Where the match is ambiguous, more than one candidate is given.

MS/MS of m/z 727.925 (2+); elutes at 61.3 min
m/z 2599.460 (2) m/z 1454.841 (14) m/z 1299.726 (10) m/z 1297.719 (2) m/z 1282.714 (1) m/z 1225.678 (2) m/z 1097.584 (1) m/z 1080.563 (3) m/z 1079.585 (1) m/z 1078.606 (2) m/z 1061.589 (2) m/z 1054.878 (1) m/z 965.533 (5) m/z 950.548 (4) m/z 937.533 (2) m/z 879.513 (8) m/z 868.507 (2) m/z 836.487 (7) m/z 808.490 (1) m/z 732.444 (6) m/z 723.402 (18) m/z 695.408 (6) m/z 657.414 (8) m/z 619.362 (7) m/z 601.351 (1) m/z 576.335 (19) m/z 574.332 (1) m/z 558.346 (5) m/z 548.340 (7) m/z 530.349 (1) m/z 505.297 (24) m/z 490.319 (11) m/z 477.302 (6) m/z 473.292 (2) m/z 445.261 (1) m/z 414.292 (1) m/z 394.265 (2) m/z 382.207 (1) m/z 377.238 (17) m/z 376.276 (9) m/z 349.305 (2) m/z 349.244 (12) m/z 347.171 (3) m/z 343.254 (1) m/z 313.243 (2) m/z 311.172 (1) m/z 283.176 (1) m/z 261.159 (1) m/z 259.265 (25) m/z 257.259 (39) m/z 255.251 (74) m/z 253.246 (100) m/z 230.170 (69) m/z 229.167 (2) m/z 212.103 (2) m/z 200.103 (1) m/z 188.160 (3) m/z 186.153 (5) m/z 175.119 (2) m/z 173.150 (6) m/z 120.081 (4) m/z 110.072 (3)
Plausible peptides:
1) (+229.16)-FQAFLENK(+229.16), secure
Modified residues: a TMT 6/10/11-plex tag on the N-terminus and a TMT 6/10/11-plex tag on K8 | Molecular formula: C63[13C]8H109N13[15N]2O17 | Explained intensity: 46% | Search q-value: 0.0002 | Source protein: Aminopeptidase (KIW84_051242, A0A9D4WJM1) | Residues the ladder does not order: none
Fragment assignments: 230.170 [tag ion]; 505.297 [b(2)]; 576.335 [b(3)]; 723.402 [b(4)]; 377.238 [b(1)]; 1454.841 [precursor]; 349.244 [a(1)]; 490.319 [y(2)]; 376.276 [y(1)]; 879.513 [y(5)]; 836.487 [b(5)]; 619.362 [y(3)]; 548.340 [a(3)]; 695.408 [a(4)]; 732.444 [y(4)]; 477.302 [a(2)]; 965.533 [b(6)]; 120.081 [imm F]; 950.548 [y(6)]; 347.171 [int QAF]; 473.292 [y(2)-NH3]; 937.533 [a(6)]; 1078.606 [y(7)]; 1061.589 [y(7)-NH3]; 808.490 [a(5)]; 601.351 [y(3)-H2O]

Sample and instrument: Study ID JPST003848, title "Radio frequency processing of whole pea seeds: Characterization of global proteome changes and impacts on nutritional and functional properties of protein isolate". The specimen is from Lathyrus oleraceus subsp. oleraceus. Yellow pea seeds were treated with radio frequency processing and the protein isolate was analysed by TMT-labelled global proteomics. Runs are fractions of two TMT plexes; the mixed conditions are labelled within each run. Recorded for this sample: material: seed protein isolate. Digest: trypsin. For these measurements the instrument was Q Exactive.